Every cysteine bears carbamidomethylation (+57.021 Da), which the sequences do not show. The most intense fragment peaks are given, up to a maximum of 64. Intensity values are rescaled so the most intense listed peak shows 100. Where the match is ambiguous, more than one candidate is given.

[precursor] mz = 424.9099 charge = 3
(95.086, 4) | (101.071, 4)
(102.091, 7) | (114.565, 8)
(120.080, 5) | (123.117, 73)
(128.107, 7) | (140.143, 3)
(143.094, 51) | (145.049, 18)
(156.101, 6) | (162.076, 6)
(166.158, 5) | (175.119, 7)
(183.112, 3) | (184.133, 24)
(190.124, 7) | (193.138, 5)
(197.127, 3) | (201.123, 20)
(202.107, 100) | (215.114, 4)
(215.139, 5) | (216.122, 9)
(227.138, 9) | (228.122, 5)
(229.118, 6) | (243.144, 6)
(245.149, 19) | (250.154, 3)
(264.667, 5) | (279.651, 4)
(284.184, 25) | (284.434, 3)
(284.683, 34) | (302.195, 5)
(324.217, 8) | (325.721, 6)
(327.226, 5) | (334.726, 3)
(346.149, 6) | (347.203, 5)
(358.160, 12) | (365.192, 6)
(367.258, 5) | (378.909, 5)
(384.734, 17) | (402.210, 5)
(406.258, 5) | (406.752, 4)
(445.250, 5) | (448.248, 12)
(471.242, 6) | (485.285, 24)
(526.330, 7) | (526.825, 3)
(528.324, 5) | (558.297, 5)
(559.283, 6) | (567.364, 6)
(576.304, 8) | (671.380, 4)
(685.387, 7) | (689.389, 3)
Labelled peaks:
175.119,y1 +R
347.203,y3 +AT
448.248,y4 +T
576.304,y5 +Q
689.389,y6 +I
229.118,b2 +DL
358.160,b3 +E
471.242,b4 +L
558.297,y5-H2O
559.283,y5-NH3
279.651,y5-H2O++
671.380,y6-H2O
201.123,a2
101.071,Imm-Q
Peptide call: DLELLIQTATR - good, 90%
Modifications: none
Mass error: -0.5 ppm
Matched intensity: 14%
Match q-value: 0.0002
Protein match: Nucleobindin-1 (Nucb1, Q02819)
Protein positions: 152-162
Precursor neutral mass: 1271.708 Da
Residues whose order the peaks leave open: D1-L2, A9-T10

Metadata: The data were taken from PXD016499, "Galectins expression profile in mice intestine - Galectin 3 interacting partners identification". Species: Mus musculus. Recorded for this sample: strain: C57BL/6; material: jejunum enterocytes. The protease used was trypsin. Ions fragmented via HCD.